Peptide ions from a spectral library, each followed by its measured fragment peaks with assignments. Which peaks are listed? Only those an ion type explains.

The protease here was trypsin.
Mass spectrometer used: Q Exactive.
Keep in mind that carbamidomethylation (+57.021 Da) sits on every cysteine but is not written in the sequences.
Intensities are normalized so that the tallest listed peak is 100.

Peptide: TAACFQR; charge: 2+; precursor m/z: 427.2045
112.088	4	Imm-R-NH3
120.081	37	Imm-F
133.043	10	Imm-C(cam)
145.098	100	a(2)
158.093	5	y(1)-NH3
173.092	40	b(2)
175.119	26	y(1)
226.119	5	b(3)-H2O
232.076	11	internal-AC
276.135	5	internal-FQ
286.151	10	y(2)-NH3
303.178	10	y(2)
433.220	7	y(3)-NH3
450.247	25	y(3)
593.249	4	y(4)-NH3
610.278	36	y(4)
681.315	73	y(5)
752.354	19	y(6)
Match confidence: 0.99

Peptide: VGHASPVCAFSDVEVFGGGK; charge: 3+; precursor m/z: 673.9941
110.072	12	Imm-H
120.081	100	Imm-F
129.103	15	a(2)
130.087	7	y(1)-NH3
133.044	15	Imm-C(cam)
147.113	11	y(1)
157.098	7	b(2)
185.092	11	internal-SP
187.108	6	y(2)-NH3
201.124	7	internal-VE-CO
204.135	6	y(2)
229.118	7	internal-VE
256.130	9	internal-ASP
261.157	7	y(3)
318.179	21	y(4)
365.193	6	b(4)
452.226	13	b(5)
465.246	26	y(5)
564.318	11	y(6)
648.348	12	b(7)
693.357	11	y(7)
792.421	7	y(8)
879.415	19	b(9)
907.451	8	y(9)
994.485	7	y(10)
Match confidence: 0.99

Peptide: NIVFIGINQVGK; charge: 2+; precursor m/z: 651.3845
120.081	27	Imm-F
129.102	10	y(1)-H2O
130.086	4	y(1)-NH3
147.113	9	y(1)
200.140	100	a(2)
204.134	9	y(2)
228.134	57	b(2)
243.109	12	internal-NQ
247.144	7	internal-VF
303.203	6	y(3)
327.203	19	b(3)
545.303	9	y(5)
715.410	21	y(7)
828.492	7	y(8)
1074.621	5	y(10)
Match confidence: 0.99